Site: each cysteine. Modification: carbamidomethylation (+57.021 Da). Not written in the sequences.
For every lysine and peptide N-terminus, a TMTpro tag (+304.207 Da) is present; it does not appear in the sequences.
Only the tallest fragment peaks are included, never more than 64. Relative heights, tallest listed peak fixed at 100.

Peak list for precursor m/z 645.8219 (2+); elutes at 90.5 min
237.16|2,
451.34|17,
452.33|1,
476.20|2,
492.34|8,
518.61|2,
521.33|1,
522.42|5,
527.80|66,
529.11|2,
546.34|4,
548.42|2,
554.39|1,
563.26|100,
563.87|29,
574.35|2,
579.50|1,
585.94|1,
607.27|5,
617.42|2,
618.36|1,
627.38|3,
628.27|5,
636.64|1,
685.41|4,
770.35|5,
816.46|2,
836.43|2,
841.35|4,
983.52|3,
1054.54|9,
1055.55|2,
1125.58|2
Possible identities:
1) AVMDDFAAF, 90%
Elemental formula: C53[13C]7H88N10[15N]2O17S; Theoretical neutral mass: 1289.6287 Da; Protein: Albumin (ALB, P02768); Protein's organism: Homo sapiens; Peptide ends: one end was not made by the enzyme; Order not shown by the fragments: A1-M3
Identified fragments:
* 237.16 = y2+
* 685.41 = y6+
* 836.43 = b5+
* 983.52 = b6+
* 1054.54 = b7+
* 1055.55 = b7+ isotope
* 1125.58 = b8+

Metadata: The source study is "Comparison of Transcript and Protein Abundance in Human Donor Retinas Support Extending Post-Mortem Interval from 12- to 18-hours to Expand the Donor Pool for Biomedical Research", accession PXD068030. The sample comes from Homo sapiens. The sample: material: retina (macular punch inferior to fovea); mixed in multiplex: post-mortem interval 12 h and 18 h, 7 donors; fraction: high pH fraction 22% acetonitrile. For digestion, trypsin was used. Peptides were fragmented with CID and the spectra were recorded on Orbitrap Eclipse. Low-resolution MS/MS; allow 0.5 m/z on fragment masses.